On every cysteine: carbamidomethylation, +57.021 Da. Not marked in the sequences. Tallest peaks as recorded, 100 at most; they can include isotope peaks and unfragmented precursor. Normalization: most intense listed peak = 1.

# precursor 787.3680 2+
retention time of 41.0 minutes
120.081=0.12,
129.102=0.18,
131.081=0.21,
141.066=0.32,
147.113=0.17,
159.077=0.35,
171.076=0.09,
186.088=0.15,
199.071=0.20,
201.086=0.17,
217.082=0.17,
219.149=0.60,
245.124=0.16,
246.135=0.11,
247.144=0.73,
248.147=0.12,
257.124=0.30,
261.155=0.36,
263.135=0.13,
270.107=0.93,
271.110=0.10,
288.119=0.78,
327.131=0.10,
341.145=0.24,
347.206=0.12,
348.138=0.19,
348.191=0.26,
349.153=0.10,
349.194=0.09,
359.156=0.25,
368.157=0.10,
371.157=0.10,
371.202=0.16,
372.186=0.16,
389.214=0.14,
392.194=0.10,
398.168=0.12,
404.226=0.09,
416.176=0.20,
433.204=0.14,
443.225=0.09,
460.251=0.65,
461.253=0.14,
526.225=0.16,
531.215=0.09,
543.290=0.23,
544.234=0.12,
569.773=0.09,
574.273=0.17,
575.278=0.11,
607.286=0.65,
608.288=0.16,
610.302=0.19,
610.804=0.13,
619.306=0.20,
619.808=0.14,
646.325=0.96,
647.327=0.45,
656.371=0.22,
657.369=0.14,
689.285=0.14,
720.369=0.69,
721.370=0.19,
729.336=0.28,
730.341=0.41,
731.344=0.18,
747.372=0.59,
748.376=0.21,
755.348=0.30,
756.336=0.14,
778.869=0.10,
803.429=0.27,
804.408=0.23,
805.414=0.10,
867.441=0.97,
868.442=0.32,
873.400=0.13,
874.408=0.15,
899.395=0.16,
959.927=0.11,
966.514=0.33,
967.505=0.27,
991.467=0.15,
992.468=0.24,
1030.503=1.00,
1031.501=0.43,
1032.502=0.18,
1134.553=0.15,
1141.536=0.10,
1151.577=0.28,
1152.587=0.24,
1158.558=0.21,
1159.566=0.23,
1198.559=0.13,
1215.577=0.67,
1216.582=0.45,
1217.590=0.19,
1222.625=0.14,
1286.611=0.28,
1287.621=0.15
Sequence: ASEAGQYFLM[Oxidation]AQNK
Probability correct: 99%
PTMs: oxidation on M10
Share of listed intensity explained: 60%
Bonds covered: 12 of 13
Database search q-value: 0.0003
From protein: Macrophage colony-stimulating factor 1 receptor (Csf1r, P09581)
Residues: 371-384
Organism: Mus musculus
Measured neutral mass: 1572.721 Da
Stretches of unproven order: A1-S2
Assigned peaks: 147.113 y1 | 261.155 y2 | 389.214 y3 | 460.251 y4 | 607.286 y5 | 720.369 y6 | 867.441 y7 | 1030.503 y8 | 1158.558 y9 | 1215.577 y10 | 1286.611 y11 | 159.077 b2 | 288.119 b3 | 359.156 b4 | 416.176 b5 | 544.234 b6 | 129.102 y1-H2O | 371.202 y3-H2O | 372.186 y3-NH3 | 443.225 y4-NH3 | 543.290 y5-CH4SO | 656.371 y6-CH4SO | 1141.536 y9-NH3 | 1151.577 y10-CH4SO | 1198.559 y10-NH3 | 1222.625 y11-CH4SO | 141.066 b2-H2O | 270.107 b3-H2O | 341.145 b4-H2O | 398.168 b5-H2O | 526.225 b6-H2O | 689.285 b7-H2O | 131.081 a2 | 186.088 int. GQ | 199.071 int. SE-H2O | 201.086 int. EA | 217.082 int. SE | 257.124 int. AGQ | 349.153 int. GQY | 120.081 imm F | 271.110 b3-H2O 13C | 461.253 y4 13C | 608.288 y5 13C | 657.369 y6-CH4SO 13C | 721.370 y6 13C | 868.442 y7 13C | 1031.501 y8 13C | 1032.502 y8 13C2 | 1152.587 y10-CH4SO 13C | 1159.566 y9 13C | 1216.582 y10 13C | 1217.590 y10 13C2 | 1287.621 y11 13C

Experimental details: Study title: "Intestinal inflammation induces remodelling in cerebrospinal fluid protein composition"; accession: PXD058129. The specimen is from Mus musculus. CSF (20 µL) enriched with PreOmics ENRICH-iST kit, trypsin digestion, desalting; EASY-nLC 1000 C18 column, 100 min gradient, Q Exactive data-dependent acquisition, label-free. Experimental condition: material: cerebrospinal fluid; extract: ENRICH-iST bead enrichment. The protease used was trypsin. Note that the instrument was Q Exactive.